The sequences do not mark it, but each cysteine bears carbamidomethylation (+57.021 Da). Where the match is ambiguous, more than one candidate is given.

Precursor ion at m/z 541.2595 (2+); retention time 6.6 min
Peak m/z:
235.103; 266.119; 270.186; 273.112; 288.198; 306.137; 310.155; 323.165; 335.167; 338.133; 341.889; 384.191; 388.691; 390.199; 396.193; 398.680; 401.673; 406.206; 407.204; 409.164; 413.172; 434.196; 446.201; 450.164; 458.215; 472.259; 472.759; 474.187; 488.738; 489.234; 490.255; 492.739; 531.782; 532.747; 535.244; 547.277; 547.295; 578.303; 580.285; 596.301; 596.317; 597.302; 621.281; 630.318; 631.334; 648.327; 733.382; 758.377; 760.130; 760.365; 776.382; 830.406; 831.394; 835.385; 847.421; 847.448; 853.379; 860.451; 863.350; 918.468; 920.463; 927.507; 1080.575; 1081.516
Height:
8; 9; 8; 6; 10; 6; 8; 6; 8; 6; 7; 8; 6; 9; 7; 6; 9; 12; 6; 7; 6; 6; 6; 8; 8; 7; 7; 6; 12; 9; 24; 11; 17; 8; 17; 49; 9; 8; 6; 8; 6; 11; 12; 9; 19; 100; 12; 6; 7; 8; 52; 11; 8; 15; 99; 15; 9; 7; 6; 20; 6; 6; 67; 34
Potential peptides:
- YAAQTGSDIR	high, 99%
Monoisotopic mass: 1080.5200 Da
Mass error: -14.4 ppm
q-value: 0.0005
Precursor neutral mass: 1080.504 Da
Ion assignments:
* 288.198 = y2
* 490.255 = y4
* 547.277 = y5
* 648.327 = y6
* 776.382 = y7
* 388.691 = y7 2+
* 847.421 = y8
* 918.468 = y9
* 235.103 = b2
* 306.137 = b3
* 434.196 = b4
* 535.244 = b5
* 472.259 = y4-H2O
* 630.318 = y6-H2O
* 758.377 = y7-H2O
* 830.406 = y8-NH3
* 406.206 = a4
* 532.747 = parent-NH3 2+
* 1081.516 = parent

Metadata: Proteins were cut into peptides with trypsin.